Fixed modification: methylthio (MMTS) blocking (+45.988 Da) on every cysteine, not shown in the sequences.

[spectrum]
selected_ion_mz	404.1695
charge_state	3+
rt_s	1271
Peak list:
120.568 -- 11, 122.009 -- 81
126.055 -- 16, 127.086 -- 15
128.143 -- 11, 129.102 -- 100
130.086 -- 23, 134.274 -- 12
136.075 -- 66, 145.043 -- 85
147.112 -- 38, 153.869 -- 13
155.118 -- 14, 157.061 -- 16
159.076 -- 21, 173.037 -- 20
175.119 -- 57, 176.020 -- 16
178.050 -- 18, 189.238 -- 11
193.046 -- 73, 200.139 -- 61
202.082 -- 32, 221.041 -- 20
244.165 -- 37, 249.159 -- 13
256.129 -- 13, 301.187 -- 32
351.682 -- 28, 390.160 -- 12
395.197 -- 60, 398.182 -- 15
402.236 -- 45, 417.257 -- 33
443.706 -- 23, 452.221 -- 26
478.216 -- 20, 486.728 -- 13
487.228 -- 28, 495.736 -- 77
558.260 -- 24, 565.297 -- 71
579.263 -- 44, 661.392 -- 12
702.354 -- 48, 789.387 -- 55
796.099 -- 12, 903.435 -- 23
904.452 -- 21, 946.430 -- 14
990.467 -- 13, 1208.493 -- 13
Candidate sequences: {"CASNSHYTGPK": "99%"}
Elemental formula: C49H75N15O17S2 | Monoisotopic mass: 1209.4907 Da | Precursor mass error: -3.3 ppm | Cleavages seen: 9 of 10 | Protein: Photosystem I reaction center subunit N, chloroplastic (AXG93_2779s1190, A0A176W4N1) | Taxon: Marchantia polymorpha | Precursor neutral mass: 1209.487 Da | Order not shown by the fragments: C1-A2
Peak annotations: y1 (147.112), y2 (244.165), y3 (301.187), y4 (402.236), y5 (565.297), y6 (702.354), y6 2+ (351.682), y7 (789.387), y7 2+ (395.197), y8 (903.435), y8 2+ (452.221), y9 (990.467), y9 2+ (495.736), b2 (221.041), y1-H2O (129.102), y1-NH3 (130.086), y8-NH3 2+ (443.706), y9-H2O 2+ (486.728), y9-NH3 2+ (487.228), a1 (122.009), a2 (193.046), internal-AS (159.076), internal-SN (202.082), internal-TGP (256.129), imm Y (136.075)

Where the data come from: Organism(s): Marchantia polymorpha. enzyme=trypsin. For these measurements the instrument was Orbitrap Exploris 480 and fragmentation was done by HCD.